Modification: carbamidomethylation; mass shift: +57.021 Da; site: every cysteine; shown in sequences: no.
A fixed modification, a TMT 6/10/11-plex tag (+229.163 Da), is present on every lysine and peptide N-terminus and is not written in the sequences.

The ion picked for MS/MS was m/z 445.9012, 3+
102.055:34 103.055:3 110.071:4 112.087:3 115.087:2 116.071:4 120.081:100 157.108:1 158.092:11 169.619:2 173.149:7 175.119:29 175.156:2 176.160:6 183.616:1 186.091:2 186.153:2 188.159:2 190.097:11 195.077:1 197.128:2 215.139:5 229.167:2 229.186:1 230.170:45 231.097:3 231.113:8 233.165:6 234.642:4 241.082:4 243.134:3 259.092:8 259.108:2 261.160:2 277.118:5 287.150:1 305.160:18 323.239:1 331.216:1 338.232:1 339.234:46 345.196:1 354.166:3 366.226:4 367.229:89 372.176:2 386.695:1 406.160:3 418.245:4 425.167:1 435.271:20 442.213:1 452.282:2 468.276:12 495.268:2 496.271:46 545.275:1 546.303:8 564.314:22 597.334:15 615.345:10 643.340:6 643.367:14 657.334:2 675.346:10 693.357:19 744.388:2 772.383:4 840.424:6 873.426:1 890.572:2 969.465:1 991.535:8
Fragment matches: y1+ +R at 175.12, y3+ +LF at 435.27, y4+ +E at 564.31, y5+ +E at 693.36, y6+ +F at 840.42, y7+ +E at 969.47, b1+ +H at 367.23, b2+ +E at 496.27, b3+ +F at 643.34, b4+ +E at 772.38, b4++ at 386.70, y1-H2O+ at 157.11, y1-NH3+ at 158.09, y2-NH3+ at 305.16, y3-NH3+ at 418.25, y4-H2O+ at 546.30, y5-H2O+ at 675.35, b5-H2O++ at 442.21, a1+ at 339.23, a2+ at 468.28, a3+ at 615.35, a4+ at 744.39, int. EL-CO at 215.14, int. EE-CO at 231.10, int. LF-CO at 233.17, int. EE-H2O at 241.08, int. EL at 243.13, int. EE at 259.09, int. EF-H2O at 259.11, int. LF at 261.16, int. EF at 277.12, int. EEL-H2O at 354.17, int. EEL at 372.18, int. EFE at 406.16, immonium E at 102.06, immonium H at 110.07, immonium R-NH3 at 112.09, immonium F at 120.08, intact tag at 230.17
Candidate: HEFEELFR (secure, 99%)
Modified residues: only the fixed ones; Molecular formula: C59[13C]4H91N14[15N]O17; Precursor mass error: -0.3 ppm; Explained intensity: 83%; Bond coverage: 6 of 7; Organism: Homo sapiens

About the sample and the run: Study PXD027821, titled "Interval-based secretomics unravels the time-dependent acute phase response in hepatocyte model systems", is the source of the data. Sampled organism(s): Homo sapiens. Conditions of this sample: material: secretome (cell culture supernatant). Digest: trypsin. Data acquired on Q Exactive.